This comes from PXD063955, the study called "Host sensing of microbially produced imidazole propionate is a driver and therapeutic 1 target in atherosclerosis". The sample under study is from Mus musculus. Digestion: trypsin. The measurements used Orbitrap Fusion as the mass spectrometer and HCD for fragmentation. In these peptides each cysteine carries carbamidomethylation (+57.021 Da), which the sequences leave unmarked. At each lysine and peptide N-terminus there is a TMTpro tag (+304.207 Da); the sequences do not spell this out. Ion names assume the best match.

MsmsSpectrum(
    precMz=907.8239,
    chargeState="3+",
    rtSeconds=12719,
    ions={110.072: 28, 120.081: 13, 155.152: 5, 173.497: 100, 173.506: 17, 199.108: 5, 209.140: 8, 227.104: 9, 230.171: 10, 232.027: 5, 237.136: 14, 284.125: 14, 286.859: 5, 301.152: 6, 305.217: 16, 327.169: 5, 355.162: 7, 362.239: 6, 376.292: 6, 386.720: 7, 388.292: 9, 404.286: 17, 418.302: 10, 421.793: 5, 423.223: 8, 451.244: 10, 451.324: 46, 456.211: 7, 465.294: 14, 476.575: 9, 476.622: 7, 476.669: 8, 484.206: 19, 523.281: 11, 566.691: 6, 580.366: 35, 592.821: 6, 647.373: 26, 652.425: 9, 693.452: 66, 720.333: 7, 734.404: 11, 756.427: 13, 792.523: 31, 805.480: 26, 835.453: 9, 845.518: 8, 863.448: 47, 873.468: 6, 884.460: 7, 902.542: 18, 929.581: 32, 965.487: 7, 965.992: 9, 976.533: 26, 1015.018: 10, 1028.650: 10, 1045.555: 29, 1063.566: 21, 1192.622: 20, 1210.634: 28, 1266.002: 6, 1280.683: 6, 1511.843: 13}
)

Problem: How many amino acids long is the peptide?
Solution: Peptide length = 19 residues.

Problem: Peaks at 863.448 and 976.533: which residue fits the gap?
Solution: The gap comes to 113.085. The residue that fits is leucine or isoleucine (L/I), residue mass 113.084.

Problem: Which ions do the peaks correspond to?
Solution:
mz,ion
110.07,Imm-H
120.08,Imm-F
199.11,PE-28 internal
209.14,VH-28 internal
227.10,PE internal
237.14,VH internal
284.13,PEG internal
305.22,whole tag
355.16,PEGA internal
376.29,a1
404.29,b1
451.32,y1
465.29,y5(2+)
484.21,PEGAE internal
580.37,y2
647.37,b3
693.45,y3
734.40,b4
756.43,y11(2+)
792.52,y4
835.45,a5
863.45,b5
929.58,y5
965.49,b15(2+)
965.99,b15(2+) M+1
976.53,b6
1015.02,b16(2+)
1028.65,y6
1045.56,b7-18
1063.57,b7
1192.62,b8-18
1210.63,b8
1511.84,y11

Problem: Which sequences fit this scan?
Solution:
1) VQDSEISFPEGAEVHVLEK 99%

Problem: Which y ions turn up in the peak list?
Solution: y1, y2, y3, y4, y5, y6 and y11.

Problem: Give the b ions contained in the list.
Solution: b1, b3, b4, b5, b6, b7, b8, b15 and b16.

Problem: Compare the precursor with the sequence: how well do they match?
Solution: Theoretical m/z 907.8245; mass error -0.7 ppm.